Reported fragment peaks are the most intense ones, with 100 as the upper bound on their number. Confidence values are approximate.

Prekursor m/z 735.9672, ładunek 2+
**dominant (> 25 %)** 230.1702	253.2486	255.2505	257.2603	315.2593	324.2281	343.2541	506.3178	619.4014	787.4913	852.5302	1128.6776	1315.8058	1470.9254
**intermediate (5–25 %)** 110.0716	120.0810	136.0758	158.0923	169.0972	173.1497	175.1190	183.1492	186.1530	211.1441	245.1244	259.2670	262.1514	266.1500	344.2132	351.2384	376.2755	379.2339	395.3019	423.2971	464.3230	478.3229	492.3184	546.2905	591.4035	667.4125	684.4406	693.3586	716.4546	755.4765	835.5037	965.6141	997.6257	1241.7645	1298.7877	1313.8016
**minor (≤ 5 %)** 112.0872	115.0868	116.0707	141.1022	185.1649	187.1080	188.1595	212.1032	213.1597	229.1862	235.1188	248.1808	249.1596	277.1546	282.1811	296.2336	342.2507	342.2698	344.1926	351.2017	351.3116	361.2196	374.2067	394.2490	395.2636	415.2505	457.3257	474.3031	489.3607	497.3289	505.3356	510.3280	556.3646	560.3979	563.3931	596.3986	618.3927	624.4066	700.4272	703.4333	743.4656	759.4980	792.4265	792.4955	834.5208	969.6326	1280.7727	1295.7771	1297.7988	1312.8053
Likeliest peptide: [TMT6plex]-LYLPAPLLVSR (0.99)
Modified residues: a TMT 6/10/11-plex tag on the N-terminus; Formula: C68[13C]4H120N15[15N]O16; Theoretical neutral mass: 1469.9173 Da; Precursor error: +1.7 ppm; Observed mass: 1469.920 Da; Residues the ladder does not order: P6-L7
Assignments: 175.1190 is y1; 262.1514 is y2; 361.2196 is y3; 474.3031 is y4; 684.4406 is y6; 755.4765 is y7; 852.5302 is y8; 965.6141 is y9; 1128.6776 is y10; 343.2541 is b1; 506.3178 is b2; 619.4014 is b3; 716.4546 is b4; 787.4913 is b5; 997.6257 is b7; 158.0923 is y1-NH3; 245.1244 is y2-NH3; 344.1926 is y3-NH3; 667.4125 is y6-NH3; 834.5208 is y8-H2O; 835.5037 is y8-NH3; 315.2593 is a1; 478.3229 is a2; 591.4035 is a3; 759.4980 is a5; 969.6326 is a7; 1470.9254 is precursor; 141.1022 is internal PA-CO; 169.0972 is internal PA; 183.1492 is internal LP-CO; 185.1649 is internal LV-CO; 187.1080 is internal VS; 211.1441 is internal LP; 213.1597 is internal LV; 249.1596 is internal YL-CO; 266.1500 is internal PAP; 277.1546 is internal YL; 282.1811 is internal LPA; 324.2281 is internal PLL; 374.2067 is internal YLP; 379.2339 is internal LPAP; 395.2636 is internal APLL; 423.2971 is internal PLLV; 492.3184 is internal PAPLL; 510.3280 is internal PLLVS; 112.0872 is immonium R-NH3; 136.0758 is immonium Y; 230.1702 is whole tag

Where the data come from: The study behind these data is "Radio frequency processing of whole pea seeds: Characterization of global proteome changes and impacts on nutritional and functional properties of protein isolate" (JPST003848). Sample species: Lathyrus oleraceus subsp. oleraceus. Experimental condition: material: seed protein isolate. The peptides come from proteins digested with trypsin. The mass spectrometer used for acquisition was Q Exactive.